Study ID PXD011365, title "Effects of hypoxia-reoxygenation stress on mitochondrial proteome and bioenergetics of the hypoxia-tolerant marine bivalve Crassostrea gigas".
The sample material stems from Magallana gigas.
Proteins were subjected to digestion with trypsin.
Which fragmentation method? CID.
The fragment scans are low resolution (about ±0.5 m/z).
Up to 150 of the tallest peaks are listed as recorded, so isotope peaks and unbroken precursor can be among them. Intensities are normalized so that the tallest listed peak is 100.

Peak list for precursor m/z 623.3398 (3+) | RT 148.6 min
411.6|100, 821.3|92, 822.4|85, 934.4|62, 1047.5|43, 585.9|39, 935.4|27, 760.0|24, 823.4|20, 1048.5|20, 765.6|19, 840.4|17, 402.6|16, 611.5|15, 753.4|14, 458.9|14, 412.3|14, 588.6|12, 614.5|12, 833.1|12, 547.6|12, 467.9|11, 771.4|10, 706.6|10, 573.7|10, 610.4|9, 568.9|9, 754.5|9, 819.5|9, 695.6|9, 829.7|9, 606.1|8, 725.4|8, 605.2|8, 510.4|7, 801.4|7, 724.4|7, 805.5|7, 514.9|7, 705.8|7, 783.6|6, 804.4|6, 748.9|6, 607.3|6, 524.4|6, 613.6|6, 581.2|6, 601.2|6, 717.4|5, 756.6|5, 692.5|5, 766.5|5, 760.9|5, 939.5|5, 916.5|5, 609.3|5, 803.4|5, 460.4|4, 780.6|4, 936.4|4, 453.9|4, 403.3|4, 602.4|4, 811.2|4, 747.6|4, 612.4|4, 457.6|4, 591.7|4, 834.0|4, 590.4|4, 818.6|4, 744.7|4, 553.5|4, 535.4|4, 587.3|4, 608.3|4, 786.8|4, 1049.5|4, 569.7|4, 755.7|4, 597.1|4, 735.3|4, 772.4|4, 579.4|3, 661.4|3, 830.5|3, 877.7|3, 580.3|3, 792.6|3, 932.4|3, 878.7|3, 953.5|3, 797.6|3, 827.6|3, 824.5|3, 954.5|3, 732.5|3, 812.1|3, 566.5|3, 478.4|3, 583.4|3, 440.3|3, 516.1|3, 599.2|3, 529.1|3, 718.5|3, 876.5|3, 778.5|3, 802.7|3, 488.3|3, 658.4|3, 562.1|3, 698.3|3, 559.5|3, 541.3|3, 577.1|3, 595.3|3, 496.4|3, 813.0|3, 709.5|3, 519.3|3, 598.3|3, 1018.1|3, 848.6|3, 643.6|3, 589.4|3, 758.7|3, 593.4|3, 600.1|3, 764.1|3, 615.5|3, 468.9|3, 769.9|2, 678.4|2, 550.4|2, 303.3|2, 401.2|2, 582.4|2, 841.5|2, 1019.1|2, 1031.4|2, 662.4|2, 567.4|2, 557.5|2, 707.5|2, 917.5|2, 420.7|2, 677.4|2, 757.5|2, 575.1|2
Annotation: 610.4 y(6), 724.4 y(7), 821.3 y(8), 411.6 y(8)++, 765.6 y(14)++, 829.7 y(15)++, 585.9 y(16)+++, 771.4 b(7), 1047.5 b(9), 833.1 b(15)++, 753.4 b(7)-H2O, 458.9 b(8)-H2O++ or y(9)-H2O++, 467.9 y(9)++ or b(8)++, 934.4 y(9) or b(8), 754.5 b(7)-H2O M+1, 772.4 b(7) M+1, 1048.5 b(9) M+1
Ranked matches:
1. IPQPFTSYIPNGLHVGK (confidence 99%)
Formula: C88H134N22O23; Error: -0.9 ppm; Share of listed intensity explained: 39%; Cleavages seen: 8 of 16; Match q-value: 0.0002; Stretches of unproven order: P4-S7, Y8-I9, G12-V15, G16-K17